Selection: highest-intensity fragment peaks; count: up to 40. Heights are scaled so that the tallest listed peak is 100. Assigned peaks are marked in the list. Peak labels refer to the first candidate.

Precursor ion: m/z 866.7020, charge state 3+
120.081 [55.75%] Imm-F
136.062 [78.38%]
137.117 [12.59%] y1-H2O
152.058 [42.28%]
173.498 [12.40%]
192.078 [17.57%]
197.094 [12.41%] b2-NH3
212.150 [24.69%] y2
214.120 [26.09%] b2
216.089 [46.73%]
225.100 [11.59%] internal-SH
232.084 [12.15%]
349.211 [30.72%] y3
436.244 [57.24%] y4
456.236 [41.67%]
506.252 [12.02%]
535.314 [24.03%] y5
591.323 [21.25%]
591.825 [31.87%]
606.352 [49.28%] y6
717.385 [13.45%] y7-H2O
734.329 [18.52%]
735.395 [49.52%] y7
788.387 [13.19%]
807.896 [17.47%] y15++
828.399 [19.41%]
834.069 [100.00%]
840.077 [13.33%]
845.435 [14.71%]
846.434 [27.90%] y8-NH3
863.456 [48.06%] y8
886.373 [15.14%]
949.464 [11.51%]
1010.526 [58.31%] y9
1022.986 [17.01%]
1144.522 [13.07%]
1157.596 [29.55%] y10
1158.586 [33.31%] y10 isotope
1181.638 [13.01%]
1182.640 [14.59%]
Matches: {"VNS[Phospho]NGK[Label:13C(6)15N(2)]ES[Phospho]PGSSEFFQEAVSHGK[Label:13C(6)15N(2)]": "95%"}
Elemental formula: C91[13C]12H158N26[15N]4O44P2
Monoisotopic mass: 2597.0807 Da
Error: +1.3 ppm
Share of listed intensity explained: 50%
Organism: Homo sapiens
Precursor neutral mass: 2597.084 Da
Order not shown by the fragments: V1-N2, S3-S8, P9-E13, G22-K23

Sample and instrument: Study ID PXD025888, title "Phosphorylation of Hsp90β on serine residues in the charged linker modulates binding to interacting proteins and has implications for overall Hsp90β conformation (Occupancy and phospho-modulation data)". The biological material was derived from Homo sapiens. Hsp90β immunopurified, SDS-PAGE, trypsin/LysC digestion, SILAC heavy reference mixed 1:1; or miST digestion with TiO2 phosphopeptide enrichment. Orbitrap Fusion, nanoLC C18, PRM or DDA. Instrument used: Orbitrap Fusion.